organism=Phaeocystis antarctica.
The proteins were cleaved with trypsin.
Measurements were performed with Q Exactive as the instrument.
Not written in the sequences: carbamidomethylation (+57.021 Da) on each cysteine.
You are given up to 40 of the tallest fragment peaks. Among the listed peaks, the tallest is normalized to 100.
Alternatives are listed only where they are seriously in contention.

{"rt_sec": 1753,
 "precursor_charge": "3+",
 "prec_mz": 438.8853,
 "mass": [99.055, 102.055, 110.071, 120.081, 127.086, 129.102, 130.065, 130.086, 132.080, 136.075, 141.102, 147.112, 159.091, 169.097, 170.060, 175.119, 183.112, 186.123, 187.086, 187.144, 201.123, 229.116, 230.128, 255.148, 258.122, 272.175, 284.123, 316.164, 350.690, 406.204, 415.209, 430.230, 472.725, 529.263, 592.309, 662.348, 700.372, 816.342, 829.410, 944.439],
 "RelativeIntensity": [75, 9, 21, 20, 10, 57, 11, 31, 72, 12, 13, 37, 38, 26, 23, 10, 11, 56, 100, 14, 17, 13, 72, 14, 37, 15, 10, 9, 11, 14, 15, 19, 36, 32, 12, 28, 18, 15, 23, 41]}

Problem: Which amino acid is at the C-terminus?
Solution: The residue is lysine (K).

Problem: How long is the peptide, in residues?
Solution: 11 residues long.

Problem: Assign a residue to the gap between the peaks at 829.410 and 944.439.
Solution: The gap equals 115.029 and corresponds to aspartate (D), which has a residue mass of 115.027.

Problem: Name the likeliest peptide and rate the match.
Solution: AWIDENRPGEK (99%)

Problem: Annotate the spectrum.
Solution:
* 102.055 = imm(E)
* 129.102 = y1-H2O+
* 130.086 = y1-NH3+
* 147.112 = y1+
* 159.091 = imm(W)
* 230.128 = a2+
* 258.122 = b2+
* 284.123 = internal PGE
* 350.690 = y6++
* 406.204 = y7-H2O++
* 415.209 = y7++
* 430.230 = y4+
* 472.725 = y8++
* 529.263 = y9++
* 700.372 = y6+
* 829.410 = y7+
* 944.439 = y8+